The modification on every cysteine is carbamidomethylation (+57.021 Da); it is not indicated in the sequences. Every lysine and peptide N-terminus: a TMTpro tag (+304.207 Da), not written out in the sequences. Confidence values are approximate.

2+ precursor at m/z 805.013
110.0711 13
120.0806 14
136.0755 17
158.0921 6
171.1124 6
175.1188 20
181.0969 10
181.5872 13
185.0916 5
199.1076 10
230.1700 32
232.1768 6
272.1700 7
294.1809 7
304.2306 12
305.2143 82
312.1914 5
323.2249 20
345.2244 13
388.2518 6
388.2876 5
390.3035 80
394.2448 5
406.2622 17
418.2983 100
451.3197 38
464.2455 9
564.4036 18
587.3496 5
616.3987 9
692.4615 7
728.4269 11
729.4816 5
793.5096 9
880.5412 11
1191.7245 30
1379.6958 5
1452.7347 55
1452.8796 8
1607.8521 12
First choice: IPTISTQLK
Match confidence: almost certain
Modified residues: only the fixed ones
Chemical formula: C61[13C]14H131N13[15N]4O20
Calculated monoisotopic mass: 1608.0107 Da
Explained intensity: 58%
Backbone bonds with an ion: 7 of 8
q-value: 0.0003
Source protein: Vinculin (Vcl, Q64727)
Position in protein: 988-996
Species: Mus musculus
Measured neutral mass: 1608.011 Da
Matched peaks: 418.2983: b1, 305.2143: tag ion, 390.3035: a1, 451.3197: y1, 1191.7245: y8, 564.4036: y2, 880.5412: y5, 199.1076: internal PT, 181.0969: internal PT-H2O, 616.3987: b3, 793.5096: y4, 294.1809: internal PTI-H2O, 692.4615: y3, 388.2518: y4-H2O^2, 171.1124: internal PT-CO, 312.1914: internal PTI, 729.4816: b4

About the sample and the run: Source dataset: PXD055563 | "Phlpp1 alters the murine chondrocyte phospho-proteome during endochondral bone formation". In terms of species, the sample is from Mus musculus. The study asks whether the phosphatases Phlpp1 and Phlpp2 regulate endochondral ossification and how their loss changes chondrocyte signaling. Chondrocytes from wild type, Phlpp1-/-, Phlpp2-/- and Phlpp1/2 double knockout mice were profiled by TMTpro-multiplexed total and phospho-proteomics, alongside transcriptomics. Peptides were produced with trypsin as the protease. Analysis was carried out on Orbitrap Fusion Lumos.